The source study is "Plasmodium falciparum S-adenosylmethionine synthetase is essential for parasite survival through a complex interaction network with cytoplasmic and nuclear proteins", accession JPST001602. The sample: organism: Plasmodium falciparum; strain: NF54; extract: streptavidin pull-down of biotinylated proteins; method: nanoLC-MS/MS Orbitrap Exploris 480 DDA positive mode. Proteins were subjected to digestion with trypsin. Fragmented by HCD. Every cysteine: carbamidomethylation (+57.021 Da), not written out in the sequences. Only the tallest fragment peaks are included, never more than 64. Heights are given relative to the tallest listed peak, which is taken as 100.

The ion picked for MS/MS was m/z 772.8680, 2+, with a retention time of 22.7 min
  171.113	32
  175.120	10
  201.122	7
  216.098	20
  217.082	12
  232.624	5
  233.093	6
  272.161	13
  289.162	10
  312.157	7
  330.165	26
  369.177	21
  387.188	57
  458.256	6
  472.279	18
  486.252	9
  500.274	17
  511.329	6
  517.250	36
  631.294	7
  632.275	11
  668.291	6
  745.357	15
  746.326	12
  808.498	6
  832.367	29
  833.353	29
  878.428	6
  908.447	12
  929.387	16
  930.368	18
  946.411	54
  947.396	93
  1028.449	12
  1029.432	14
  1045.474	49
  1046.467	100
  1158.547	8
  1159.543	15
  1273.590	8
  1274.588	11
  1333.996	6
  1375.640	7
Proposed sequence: GITDIVNSNNNNNR
Match confidence: very likely
Other candidates: none
Elemental formula: C60H101N23O25
Theoretical neutral mass: 1543.7339 Da
Error: -8.1 ppm
Share of listed intensity explained: 52%
Precursor neutral mass: 1543.721 Da
Peak assignments: b2 at 171.113; y1 at 175.120; int(TD) at 217.082; b3 at 272.161; y2 at 289.162; int(ITD-H2O) at 312.157; int(ITD) at 330.165; b4-H2O at 369.177; b4 at 387.188; a5 at 472.279; b5 at 500.274; y4 at 517.250; y5 at 631.294; y7 at 832.367; y8-NH3 at 929.387; y8 at 946.411; y9-NH3 at 1028.449; y9 at 1045.474; y11 at 1273.590; y11 iso1 at 1274.588